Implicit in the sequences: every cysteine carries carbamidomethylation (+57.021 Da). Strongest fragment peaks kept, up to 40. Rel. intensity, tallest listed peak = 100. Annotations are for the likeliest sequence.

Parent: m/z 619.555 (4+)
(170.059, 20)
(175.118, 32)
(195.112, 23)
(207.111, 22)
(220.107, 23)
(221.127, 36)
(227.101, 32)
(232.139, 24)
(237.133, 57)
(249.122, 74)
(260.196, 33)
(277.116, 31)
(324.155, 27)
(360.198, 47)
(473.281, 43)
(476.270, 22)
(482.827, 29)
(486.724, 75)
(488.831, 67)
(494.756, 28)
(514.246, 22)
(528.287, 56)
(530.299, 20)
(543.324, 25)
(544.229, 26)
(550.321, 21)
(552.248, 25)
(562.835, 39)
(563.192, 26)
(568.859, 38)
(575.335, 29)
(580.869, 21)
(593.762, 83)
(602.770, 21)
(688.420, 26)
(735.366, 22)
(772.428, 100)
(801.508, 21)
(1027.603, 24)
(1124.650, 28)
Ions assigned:
260.196,y2 +IK
476.270,y4 +SE
575.335,y5 +V
688.420,y6 +I
801.508,y7 +I
1027.603,y9 +PE
1124.650,y10 +P
562.835,y10²⁺
237.133,b2 +VH
486.724,b10²⁺
552.248,b11²⁺ +M
602.770,b12²⁺ +T
593.762,b12-H2O²⁺
324.155,int. PPE
550.321,int. PPEII
Peptide matches: {"VHAGPHVCGGMTM(ox)PPEIIVSEIK": "98%"}
Calculated monoisotopic mass: 2474.2120 Da
From protein: Pyruvate:ferredoxin oxidoreductase alpha subunit (porA, A0A0K2G8Q9)
Protein positions: 366-388
Measured neutral mass: 2474.191 Da
Order taken from the database: V1-H2, A3-G10, P15-E16, S20-E21, I22-K23

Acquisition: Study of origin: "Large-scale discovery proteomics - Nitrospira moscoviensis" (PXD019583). Species of origin: Nitrospira moscoviensis. Conditions of this sample: run type: fraction series; strain: M-1; genome: NZ_CP011801.1; material: cells; medium: NOB mineral salts medium with nitrite; setting: membrane bioreactor, steady state; extract: soluble protein fraction, high pH reversed-phase fractionated; fraction: high pH fraction 6. Cleavage enzyme: trypsin. Acquired on Q Exactive.